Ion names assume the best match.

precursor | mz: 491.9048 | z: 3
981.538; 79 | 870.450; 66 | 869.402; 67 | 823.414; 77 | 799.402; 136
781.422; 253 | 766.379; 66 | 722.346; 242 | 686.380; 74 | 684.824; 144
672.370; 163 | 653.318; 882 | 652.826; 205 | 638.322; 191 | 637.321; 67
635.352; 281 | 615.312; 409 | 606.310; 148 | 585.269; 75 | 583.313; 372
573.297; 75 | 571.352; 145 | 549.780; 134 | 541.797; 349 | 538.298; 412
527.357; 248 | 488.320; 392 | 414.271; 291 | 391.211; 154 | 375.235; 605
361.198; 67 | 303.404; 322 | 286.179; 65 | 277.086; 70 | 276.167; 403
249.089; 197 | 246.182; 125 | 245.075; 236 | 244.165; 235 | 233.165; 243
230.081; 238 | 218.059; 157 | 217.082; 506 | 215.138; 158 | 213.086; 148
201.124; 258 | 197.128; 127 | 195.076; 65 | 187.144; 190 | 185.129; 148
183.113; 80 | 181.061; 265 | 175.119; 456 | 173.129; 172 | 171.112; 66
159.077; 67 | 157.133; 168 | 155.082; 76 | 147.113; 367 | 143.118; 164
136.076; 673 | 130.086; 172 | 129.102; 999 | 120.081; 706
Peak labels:
136.076 immonium Y
375.235 y3
217.082 a2
175.119 y1
538.298 y4
615.312 y10(2+)
276.167 y2
583.313 y10-CH4SO(2+)
541.797 y9(2+)
781.422 y6
245.075 b2
391.211 y6(2+)
606.310 y10-H2O(2+)
981.538 y8
Putative peptide: DEM(ox)TSLKDYVTR (prob. 0.99)
Precursor mass error: +7.4 ppm | Matched intensity: 33% | Backbone bonds with an ion: 8 of 11 | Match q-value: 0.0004 | From protein: Heat shock protein HSP 90-alpha 1 (hsp90a.1, A0A2B4RG70) | Species: Stylophora pistillata | Residues the ladder does not order: D1-E2, S5-L6, K7-D8

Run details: Protease for the digest: trypsin. Method used for fragmentation: HCD.